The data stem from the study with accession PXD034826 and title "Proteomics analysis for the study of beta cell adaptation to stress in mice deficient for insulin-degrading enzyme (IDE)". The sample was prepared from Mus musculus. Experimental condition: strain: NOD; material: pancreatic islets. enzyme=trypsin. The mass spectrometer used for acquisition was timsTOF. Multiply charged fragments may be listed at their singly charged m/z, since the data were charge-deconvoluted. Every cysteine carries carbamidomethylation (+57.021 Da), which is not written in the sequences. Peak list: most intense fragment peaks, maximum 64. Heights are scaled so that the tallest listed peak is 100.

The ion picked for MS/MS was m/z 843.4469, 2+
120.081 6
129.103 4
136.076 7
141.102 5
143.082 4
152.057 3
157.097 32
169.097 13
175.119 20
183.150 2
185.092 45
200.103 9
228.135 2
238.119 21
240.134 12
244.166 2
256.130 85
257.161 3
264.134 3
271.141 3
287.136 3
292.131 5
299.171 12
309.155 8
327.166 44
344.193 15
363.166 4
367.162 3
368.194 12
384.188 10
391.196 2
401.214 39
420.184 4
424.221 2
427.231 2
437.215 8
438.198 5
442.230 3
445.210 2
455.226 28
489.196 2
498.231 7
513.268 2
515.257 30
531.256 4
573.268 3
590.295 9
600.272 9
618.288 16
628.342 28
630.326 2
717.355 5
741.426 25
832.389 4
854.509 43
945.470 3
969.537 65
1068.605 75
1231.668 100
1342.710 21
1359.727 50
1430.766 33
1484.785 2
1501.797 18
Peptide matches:
- SPAAQYVDLLLNPER (99%)
PTMs: none
Chemical formula: C75H120N20O24
Calculated mass: 1684.8784 Da
Mass error: +0.5 ppm
Species: Mus musculus
Ions assigned:
| m/z | ion |
|---|---|
| 136.08 | imm Y |
| 141.10 | int(PA-28) |
| 143.08 | int(AA) |
| 157.10 | a2 |
| 169.10 | int(PA) |
| 175.12 | y1 |
| 185.09 | b2 |
| 200.10 | int(AQ) |
| 228.14 | a3 |
| 238.12 | b3-18 |
| 240.13 | int(PAA) |
| 256.13 | b3 |
| 264.13 | int(QY-28) |
| 271.14 | int(AAQ) |
| 287.14 | y2-17 |
| 292.13 | int(QY) |
| 299.17 | a4 |
| 309.16 | b4-18 |
| 327.17 | b4 |
| 363.17 | int(AQY) |
| 368.19 | int(PAAQ) |
| 384.19 | y3-17 |
| 391.20 | int(QYV) |
| 401.21 | y3 |
| 427.23 | a5 |
| 437.22 | b5-18 |
| 438.20 | b5-17 |
| 455.23 | b5 |
| 498.23 | y4-17 |
| 515.26 | y4 |
| 531.26 | int(PAAQY) |
| 590.30 | a6 |
| 600.27 | b6-18 |
| 618.29 | b6 |
| 628.34 | y5 |
| 630.33 | int(PAAQYV) |
| 717.36 | b7 |
| 741.43 | y6 |
| 832.39 | b8 |
| 854.51 | y7 |
| 945.47 | b9 |
| 969.54 | y8 |
| 1068.61 | y9 |
| 1231.67 | y10 |
| 1342.71 | y11-17 |
| 1359.73 | y11 |
| 1430.77 | y12 |
| 1484.79 | y13-17 |
| 1501.80 | y13 |